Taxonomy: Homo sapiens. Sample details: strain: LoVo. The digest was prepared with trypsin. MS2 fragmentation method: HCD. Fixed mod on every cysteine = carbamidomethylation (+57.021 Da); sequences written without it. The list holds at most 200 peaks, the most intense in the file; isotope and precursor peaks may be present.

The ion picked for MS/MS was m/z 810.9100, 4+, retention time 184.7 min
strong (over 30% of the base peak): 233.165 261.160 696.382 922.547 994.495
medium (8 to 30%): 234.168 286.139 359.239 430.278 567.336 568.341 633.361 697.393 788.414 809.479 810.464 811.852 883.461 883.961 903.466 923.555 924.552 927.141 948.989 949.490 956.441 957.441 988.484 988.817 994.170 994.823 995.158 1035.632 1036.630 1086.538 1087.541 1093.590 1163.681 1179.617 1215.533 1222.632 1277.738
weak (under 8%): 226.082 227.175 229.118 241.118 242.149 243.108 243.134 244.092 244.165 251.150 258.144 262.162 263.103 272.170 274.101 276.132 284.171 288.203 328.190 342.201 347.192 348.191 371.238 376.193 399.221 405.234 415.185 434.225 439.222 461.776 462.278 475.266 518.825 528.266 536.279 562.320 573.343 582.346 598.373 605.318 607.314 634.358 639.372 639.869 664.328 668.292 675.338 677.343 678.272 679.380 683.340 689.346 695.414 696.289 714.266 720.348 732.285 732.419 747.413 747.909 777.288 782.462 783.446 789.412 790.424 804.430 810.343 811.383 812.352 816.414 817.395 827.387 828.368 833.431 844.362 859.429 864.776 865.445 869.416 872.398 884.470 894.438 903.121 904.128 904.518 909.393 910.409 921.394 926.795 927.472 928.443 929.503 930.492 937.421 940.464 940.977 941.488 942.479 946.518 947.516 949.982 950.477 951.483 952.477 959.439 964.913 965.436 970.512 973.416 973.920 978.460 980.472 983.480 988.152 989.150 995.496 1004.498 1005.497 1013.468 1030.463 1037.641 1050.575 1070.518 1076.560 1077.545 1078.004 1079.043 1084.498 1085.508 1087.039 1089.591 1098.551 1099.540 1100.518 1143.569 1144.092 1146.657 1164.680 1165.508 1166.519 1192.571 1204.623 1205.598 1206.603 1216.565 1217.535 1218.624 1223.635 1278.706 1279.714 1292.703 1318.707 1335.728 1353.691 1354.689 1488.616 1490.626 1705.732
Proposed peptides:
  FLSDAN[Deamidated]GLHLFQMGTDSQNQILLEHAALR (0.98)
Mods: deamidation on N6 | Elemental formula: C142H222N40O45S | Protein: Lysine-specific demethylase 3B (KDM3B, Q7LBC6) | Organism: Homo sapiens | Residues the ladder does not order: F1-L2, G7-H9, F11-Q12, G14-T15, D16-Q18, L28-R29
Annotation: 227.175 is internal IL, 233.165 is a2, 234.168 is a2 iso1, 242.149 is internal QI, 243.108 is internal QN, 243.134 is internal LE, 244.092 is internal AN[Deamidated]G, 251.150 is internal LH, 261.160 is b2, 262.162 is b2 iso1, 274.101 is internal SDA, 276.132 is internal FQ, 284.171 is y5^2, 286.139 is internal N[Deamidated]GL, 288.203 is y2, 348.191 is b3, 359.239 is y3, 405.234 is y7^2, 430.278 is y4, 461.776 is y8^2, 462.278 is y8^2 iso1, 567.336 is y5, 568.341 is y5 iso1, 573.343 is y10-18^2, 582.346 is y10^2, 639.372 is y11^2, 639.869 is y11^2 iso1, 664.328 is b12-17^2, 696.382 is y6, 804.430 is y14^2, 817.395 is b15^2, 864.776 is y23^3, 883.461 is y16^2, 883.961 is y16^2 iso1, 903.121 is y24^3, 904.518 is y8-18, 909.393 is b17-18^2, 922.547 is y8, 923.555 is y8 iso1, 924.552 is y8 iso2, 926.795 is y25^3, 940.464 is y17-17^2, 948.989 is y17^2, 949.490 is y17^2 iso1, 956.441 is b9, 957.441 is b9 iso1, 994.170 is y27^3, 1004.498 is y18-17^2, 1030.463 is b19-18^2, 1035.632 is y9, 1036.630 is y9 iso1, 1037.641 is y9 iso2, 1077.545 is y19-18^2, 1086.538 is y19^2, 1087.039 is y19^2 iso1, 1087.541 is y19^2 iso2, 1146.657 is y10-17, 1163.681 is y10, 1164.680 is y10 iso1, 1216.565 is b22^2, 1277.738 is y11